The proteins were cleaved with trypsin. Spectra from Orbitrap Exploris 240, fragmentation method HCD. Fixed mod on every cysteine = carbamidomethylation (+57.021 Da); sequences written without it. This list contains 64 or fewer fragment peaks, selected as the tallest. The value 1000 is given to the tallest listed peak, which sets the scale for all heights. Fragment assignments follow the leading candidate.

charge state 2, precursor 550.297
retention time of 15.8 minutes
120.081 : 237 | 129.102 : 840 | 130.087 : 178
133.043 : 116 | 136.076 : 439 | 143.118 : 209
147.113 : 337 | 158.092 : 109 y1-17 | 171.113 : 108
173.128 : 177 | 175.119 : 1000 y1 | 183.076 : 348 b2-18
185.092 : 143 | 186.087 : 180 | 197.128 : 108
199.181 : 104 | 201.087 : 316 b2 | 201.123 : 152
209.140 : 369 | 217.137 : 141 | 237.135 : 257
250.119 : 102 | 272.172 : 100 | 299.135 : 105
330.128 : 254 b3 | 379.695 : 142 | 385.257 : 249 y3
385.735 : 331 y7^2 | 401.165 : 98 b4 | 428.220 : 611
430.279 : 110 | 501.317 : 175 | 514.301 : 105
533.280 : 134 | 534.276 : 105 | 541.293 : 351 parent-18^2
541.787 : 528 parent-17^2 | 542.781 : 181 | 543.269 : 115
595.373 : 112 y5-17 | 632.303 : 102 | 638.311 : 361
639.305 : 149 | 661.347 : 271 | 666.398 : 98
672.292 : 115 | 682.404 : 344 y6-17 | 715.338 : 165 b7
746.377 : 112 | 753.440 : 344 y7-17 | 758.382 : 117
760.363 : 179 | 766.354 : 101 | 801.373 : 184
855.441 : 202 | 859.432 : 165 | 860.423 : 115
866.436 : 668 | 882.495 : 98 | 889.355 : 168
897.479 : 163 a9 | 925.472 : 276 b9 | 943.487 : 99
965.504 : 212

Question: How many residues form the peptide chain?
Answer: 10 residues.

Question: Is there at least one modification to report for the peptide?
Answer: Yes, as follows: acetylation on the N-terminus.

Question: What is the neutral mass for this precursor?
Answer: It is 1098.579 Da, since (m/z − 1.00728) × 2 gives that value.

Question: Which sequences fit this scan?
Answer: (+42.01)-SAEASARPLR, probability 0.99

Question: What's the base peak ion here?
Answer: m/z 175.119 represents y1, namely the last residue (R), charge 1+.

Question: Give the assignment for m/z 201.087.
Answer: For m/z 201.087, the assignment is b2: the first 2 residues (SA), charge 1+.

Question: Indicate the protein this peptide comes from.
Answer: Dynactin subunit 1 (DCTN1, Q14203), residues 19 to 28.

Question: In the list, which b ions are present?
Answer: b2, b3, b4, b7 and b9.